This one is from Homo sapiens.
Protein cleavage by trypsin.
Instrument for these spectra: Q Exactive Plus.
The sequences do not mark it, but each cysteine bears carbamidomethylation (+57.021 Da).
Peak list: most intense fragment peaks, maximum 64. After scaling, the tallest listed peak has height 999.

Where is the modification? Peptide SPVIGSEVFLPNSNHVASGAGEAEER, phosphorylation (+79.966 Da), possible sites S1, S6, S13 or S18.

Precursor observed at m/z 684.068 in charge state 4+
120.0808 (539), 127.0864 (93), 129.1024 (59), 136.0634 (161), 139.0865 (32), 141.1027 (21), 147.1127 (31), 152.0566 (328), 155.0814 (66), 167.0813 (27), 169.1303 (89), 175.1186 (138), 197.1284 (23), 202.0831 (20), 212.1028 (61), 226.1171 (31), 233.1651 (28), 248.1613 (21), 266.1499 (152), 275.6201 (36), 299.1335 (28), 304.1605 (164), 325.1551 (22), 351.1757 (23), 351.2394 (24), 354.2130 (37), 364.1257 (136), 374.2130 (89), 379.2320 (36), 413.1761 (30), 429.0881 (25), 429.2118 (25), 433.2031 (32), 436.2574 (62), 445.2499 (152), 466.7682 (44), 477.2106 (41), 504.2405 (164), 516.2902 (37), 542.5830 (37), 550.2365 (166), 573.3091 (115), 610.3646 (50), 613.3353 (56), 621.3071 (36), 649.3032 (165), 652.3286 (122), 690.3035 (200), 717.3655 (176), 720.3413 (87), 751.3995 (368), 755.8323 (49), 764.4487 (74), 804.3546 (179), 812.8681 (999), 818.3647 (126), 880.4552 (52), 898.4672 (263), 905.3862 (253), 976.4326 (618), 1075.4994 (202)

S1 bears the modification, and the peptide is S[Phospho]PVIGSEVFLPNSNHVASGAGEAEER. A modification at S1 accounts for b3 at 364.1257 and b4 at 477.2106, whereas one at S6 does not. Checked against b3 at 364.1257, b4 at 477.2106 and y16^2 at 812.8681: S1 fits, no fit for S13. On the basis of y16^2 at 812.8681, y9 at 905.3862 and y10 at 976.4326, the site that fits is S1, not S18.

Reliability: 0.99
Peak assignments: y1 at 175.1186; y2 at 304.1605; y3 at 433.2031; y4 at 504.2405; y6 at 690.3035; y8 at 818.3647; y9 at 905.3862; y10 at 976.4326; y11 at 1075.4994; y16^2 at 812.8681; b3 at 364.1257; b4 at 477.2106; y15-17^2 at 755.8323; y16-17^2 at 804.3546; b2-98 at 167.0813; b3-98 at 266.1499; b4-98 at 379.2320; b5-98 at 436.2574; b7-98 at 652.3286; b8-98 at 751.3995; b9-98 at 898.4672; int. PV at 197.1284; int. NS at 202.0831; int. PN at 212.1028; int. PNS at 299.1335; int. NHV at 351.1757; int. PNSN at 413.1761; int. PNSNH at 550.2365; int. PNSNHV at 649.3032; F immonium at 120.0808